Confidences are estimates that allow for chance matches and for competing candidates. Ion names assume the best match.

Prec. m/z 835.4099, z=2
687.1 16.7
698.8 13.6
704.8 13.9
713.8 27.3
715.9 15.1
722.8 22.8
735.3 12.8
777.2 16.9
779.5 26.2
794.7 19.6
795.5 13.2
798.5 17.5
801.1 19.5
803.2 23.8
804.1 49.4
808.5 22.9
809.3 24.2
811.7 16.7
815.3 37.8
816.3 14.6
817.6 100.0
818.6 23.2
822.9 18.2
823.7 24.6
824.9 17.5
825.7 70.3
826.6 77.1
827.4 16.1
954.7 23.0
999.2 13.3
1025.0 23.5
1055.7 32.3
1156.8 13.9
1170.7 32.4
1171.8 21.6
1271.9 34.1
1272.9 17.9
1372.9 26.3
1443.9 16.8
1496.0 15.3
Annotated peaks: 687.1 (y11 2+), 722.8 (y12 2+), 825.7 (y6), 826.6 (parent-H2O 2+), 954.7 (y7), 1055.7 (y8), 1170.7 (y9), 1171.8 (y9 isotope), 1271.9 (y10), 1272.9 (y10 isotope), 1372.9 (y11), 1443.9 (y12), 1496.0 (b13)
Top hit: LLATTDTENEM(ox)FIR [99%]
Modified residues: oxidation on M11
Monoisotopic mass: 1668.8029 Da
Error: +1.4 ppm
Share of listed intensity explained: 39%
Order not shown by the fragments: N9-I13

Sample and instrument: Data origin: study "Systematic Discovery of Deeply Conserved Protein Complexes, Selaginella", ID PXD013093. The sample was taken from Selaginella moellendorffii. Digestion: trypsin. Instrument used: Orbitrap Fusion Lumos. MS2 resolution: low (0.5 m/z tolerance).